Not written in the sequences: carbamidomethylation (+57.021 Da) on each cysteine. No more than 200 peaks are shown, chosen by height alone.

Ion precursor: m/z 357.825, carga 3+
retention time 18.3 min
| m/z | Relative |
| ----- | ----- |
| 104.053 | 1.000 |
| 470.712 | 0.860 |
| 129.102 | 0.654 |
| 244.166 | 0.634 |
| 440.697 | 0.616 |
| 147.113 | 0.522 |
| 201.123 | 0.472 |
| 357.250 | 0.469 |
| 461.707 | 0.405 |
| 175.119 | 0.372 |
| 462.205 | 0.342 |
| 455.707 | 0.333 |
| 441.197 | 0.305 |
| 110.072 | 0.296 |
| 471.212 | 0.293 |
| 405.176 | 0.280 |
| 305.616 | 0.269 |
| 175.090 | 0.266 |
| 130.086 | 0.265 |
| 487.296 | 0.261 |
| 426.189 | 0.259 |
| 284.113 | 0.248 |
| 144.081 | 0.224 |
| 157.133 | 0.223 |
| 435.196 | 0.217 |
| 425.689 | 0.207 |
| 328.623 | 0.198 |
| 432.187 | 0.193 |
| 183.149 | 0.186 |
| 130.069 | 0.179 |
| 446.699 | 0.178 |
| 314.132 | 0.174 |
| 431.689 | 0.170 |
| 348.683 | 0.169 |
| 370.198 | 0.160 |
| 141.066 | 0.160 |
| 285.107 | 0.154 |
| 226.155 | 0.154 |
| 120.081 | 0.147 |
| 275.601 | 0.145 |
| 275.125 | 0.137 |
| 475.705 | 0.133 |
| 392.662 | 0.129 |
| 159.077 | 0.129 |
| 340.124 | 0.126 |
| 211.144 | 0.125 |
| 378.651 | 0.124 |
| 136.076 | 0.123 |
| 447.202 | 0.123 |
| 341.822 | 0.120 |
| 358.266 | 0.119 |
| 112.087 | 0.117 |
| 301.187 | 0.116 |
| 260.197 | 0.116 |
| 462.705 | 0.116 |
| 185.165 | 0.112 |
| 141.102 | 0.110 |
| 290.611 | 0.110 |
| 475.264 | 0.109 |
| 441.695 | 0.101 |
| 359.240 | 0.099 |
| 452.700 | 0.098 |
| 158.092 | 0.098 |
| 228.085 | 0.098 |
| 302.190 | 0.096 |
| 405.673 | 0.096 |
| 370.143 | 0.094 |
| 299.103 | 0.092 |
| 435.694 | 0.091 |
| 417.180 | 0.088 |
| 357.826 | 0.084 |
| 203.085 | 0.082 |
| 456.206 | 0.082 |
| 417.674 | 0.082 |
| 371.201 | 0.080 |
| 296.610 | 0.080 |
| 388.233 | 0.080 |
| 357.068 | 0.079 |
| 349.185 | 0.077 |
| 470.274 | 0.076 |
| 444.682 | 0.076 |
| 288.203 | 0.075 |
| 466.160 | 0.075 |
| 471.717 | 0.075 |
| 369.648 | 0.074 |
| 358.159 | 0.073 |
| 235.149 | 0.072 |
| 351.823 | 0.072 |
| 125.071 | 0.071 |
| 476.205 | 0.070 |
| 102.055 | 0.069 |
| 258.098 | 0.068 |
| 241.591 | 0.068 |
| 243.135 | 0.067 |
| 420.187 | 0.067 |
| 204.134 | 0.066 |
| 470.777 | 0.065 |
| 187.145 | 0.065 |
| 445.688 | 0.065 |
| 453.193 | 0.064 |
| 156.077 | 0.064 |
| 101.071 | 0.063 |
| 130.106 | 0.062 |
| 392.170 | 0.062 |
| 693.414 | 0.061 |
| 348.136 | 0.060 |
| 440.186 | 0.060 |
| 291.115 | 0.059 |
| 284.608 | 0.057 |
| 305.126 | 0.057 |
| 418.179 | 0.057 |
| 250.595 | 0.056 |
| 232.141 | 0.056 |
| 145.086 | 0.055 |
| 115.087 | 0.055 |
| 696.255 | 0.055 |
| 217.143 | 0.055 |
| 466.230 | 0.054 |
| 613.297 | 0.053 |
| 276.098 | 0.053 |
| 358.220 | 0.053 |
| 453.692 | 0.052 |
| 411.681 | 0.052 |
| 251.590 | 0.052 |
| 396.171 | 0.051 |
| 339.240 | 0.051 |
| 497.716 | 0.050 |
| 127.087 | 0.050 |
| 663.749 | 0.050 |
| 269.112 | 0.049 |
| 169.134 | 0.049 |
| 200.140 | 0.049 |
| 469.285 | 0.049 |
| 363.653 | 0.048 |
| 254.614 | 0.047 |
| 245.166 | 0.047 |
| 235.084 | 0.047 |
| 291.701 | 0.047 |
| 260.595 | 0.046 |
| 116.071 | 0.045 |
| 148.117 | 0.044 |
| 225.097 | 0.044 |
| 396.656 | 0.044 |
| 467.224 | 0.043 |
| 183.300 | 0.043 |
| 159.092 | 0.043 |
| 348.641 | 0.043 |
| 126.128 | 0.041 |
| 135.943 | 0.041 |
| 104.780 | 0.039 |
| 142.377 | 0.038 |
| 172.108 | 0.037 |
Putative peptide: MALENSGVGR, carrying a calcium ion in place of two protons (+37.947 Da) at an undetermined site (probable, 90%)
Neutral mass: 1070.453 Da
Assignments:
mz,ion
104.053,immonium M
112.087,immonium R-NH3
158.092,y1-NH3
175.090,a2
175.119,y1
203.085,b2
232.141,y2
351.823,precursor-H2O³⁺
357.826,precursor³⁺
358.159,precursor³⁺ M+1
369.648,y7-H2O²⁺
370.143,y7-NH3²⁺
378.651,y7²⁺
388.233,y4
426.189,y8-H2O²⁺
435.196,y8²⁺
435.694,y8²⁺ M+1
461.707,y9-H2O²⁺
462.205,y9-H2O²⁺ M+1
462.705,y9-H2O²⁺ M+2
466.160,internal ALE(ca)N
470.712,y9²⁺
471.212,y9²⁺ M+1
471.717,y9²⁺ M+2
475.264,y5

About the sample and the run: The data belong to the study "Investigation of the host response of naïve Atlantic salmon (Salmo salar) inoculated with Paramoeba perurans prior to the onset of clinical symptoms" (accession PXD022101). The biological material was derived from Salmo salar. Conditions of this sample: material: blood serum. For digestion, trypsin was used. Instrument and fragmentation method: Q Exactive, HCD.